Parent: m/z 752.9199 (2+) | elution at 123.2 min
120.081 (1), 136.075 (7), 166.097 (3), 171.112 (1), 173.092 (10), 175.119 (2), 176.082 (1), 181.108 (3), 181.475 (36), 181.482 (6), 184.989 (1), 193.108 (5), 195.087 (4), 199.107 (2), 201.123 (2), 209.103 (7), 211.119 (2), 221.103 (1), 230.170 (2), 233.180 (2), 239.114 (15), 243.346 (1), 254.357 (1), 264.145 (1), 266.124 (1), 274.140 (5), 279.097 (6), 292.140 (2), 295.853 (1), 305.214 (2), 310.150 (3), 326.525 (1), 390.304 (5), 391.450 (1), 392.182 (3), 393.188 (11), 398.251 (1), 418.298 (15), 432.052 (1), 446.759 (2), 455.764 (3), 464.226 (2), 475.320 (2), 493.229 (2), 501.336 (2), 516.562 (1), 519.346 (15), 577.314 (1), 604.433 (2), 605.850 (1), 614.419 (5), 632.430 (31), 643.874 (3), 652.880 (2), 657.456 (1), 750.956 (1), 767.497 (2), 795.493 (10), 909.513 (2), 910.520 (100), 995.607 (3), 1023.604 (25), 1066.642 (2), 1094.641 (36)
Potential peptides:
#1 (+304.21)-LTLYDIAHTPG (99%)
Elemental formula: C63[13C]7H110N14[15N]2O20 | Calculated monoisotopic mass: 1503.8258 Da | Mass error: -0.4 ppm | Matched intensity: 78% | Cleavages seen: 9 of 10 | Observed mass: 1503.825 Da | Residues whose order the peaks leave open: P10-G11
Ions assigned: {"y2": 173.092, "y3": 274.140, "b1": 418.298, "b2": 519.346, "b3": 632.430, "b4": 795.493, "b5": 910.520, "b6": 1023.604, "b7": 1094.641, "y4-H2O": 393.188, "y5-H2O": 464.226, "y6-H2O": 577.314, "b2-H2O": 501.336, "b3-H2O": 614.419, "a1": 390.304, "a3": 604.433, "a4": 767.497, "a6": 995.607, "a7": 1066.642, "internal-TP-CO": 171.112, "internal-AH-CO": 181.108, "internal-TP": 199.107, "internal-AH": 209.103, "internal-HT-CO": 211.119, "internal-HT-H2O": 221.103, "internal-HT": 239.114, "internal-YD": 279.097, "internal-AHT-H2O": 292.140, "internal-AHT": 310.150, "internal-LYD": 392.182, "internal-TLYD": 493.229, "imm Y": 136.075, "whole tag": 305.214}

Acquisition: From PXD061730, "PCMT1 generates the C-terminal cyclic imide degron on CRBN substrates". Organisms in this study: Homo sapiens and Mus musculus. Conditions of this sample: run type: fraction series; material: hippocampus; tmt channels: wild type and Crbn knockout mice (4 each); fraction: 4. Digest: trypsin. Acquisition: HCD on Orbitrap Eclipse.